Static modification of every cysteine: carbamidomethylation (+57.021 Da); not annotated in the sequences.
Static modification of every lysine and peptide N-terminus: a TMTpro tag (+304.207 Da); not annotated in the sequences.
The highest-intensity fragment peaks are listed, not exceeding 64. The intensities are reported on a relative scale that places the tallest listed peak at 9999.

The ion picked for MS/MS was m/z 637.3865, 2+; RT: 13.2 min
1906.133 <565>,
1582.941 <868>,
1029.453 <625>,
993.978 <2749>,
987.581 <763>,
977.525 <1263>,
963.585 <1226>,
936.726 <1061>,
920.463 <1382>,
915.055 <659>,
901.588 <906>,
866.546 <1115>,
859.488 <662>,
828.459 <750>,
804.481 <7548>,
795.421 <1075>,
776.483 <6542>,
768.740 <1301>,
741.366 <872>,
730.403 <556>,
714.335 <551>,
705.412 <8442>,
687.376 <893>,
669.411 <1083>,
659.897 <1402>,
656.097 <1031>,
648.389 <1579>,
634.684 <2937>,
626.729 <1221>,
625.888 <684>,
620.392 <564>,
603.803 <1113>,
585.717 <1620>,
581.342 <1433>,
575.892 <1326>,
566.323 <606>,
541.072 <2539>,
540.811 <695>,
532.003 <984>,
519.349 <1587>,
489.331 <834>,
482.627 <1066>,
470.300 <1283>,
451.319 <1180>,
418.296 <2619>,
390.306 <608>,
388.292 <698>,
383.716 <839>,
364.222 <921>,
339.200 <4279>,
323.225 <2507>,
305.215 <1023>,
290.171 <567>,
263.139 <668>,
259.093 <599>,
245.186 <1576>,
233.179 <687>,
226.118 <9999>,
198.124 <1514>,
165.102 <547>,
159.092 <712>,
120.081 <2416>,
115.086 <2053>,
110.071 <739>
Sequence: ITEGVPQLL
Assignment confidence: secure
Molecular formula: C52[13C]7H101N11[15N]2O17 | Mass error: -2.3 ppm | Backbone bonds with an ion: 6 of 8 | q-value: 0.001 | Species: Homo sapiens | Precursor neutral mass: 1272.758 Da | Order not shown by the fragments: P6-Q7
Peak labels:
ion	m/z
b4	705.412
b5	804.481
a5	776.483
b1	418.296
b2	519.349
b3	648.389
y2	245.186
y4	470.300
whole tag	305.215
a1	390.306
a3	620.392

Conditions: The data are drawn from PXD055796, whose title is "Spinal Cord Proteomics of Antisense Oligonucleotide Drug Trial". In terms of species, the sample is from Homo sapiens. Sample conditions: run type: fraction series; material: spinal cord tissue; extract: high-pH reversed-phase peptide fraction; fraction: 86. The sample was digested using trypsin. These are HCD spectra acquired on Orbitrap Astral.